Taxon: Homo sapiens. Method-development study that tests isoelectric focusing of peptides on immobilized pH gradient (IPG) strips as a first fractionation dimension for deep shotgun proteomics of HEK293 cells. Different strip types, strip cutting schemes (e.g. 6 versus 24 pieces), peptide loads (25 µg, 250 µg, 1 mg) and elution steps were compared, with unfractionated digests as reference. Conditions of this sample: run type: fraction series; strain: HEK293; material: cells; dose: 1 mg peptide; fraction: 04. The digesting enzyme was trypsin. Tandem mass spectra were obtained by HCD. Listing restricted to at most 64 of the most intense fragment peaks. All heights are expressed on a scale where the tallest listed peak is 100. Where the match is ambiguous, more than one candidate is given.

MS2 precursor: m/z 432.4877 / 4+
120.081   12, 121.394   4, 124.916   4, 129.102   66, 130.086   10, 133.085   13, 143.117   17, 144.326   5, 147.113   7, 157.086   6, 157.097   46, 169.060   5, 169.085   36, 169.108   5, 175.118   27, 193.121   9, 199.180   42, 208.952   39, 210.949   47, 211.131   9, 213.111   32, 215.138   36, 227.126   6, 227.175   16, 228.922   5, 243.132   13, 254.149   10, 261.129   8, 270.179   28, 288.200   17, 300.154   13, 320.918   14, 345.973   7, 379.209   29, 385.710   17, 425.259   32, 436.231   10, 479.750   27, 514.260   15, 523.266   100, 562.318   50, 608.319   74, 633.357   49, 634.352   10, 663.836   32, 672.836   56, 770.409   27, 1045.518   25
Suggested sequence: [+43.0058]-LLLEGISSTHAHHLR, probability 99%
Formula: C75H123N25O22; Error: -3.3 ppm; Share of listed intensity explained: 70%; Protein match: Endophilin-B1 (SH3GLB1, Q9Y371); Residues: 211-225; Organism: Homo sapiens
Fragment assignments: 129.102 (a1), 157.097 (b1), 175.118 (y1), 199.180 (int(LL-CO)), 215.138 (int(LE-CO)), 227.175 (int(LL)), 243.132 (int(LE)), 270.179 (b2), 288.200 (y2), 300.154 (int(LEG)), 385.710 (y6++), 425.259 (y3), 436.231 (y7++), 479.750 (y8++), 514.260 (y9-H2O++), 523.266 (y9++), 562.318 (y4), 608.319 (y11++), 633.357 (y5), 663.836 (y12-H2O++), 672.836 (y12++), 770.409 (y6), 1045.518 (y9)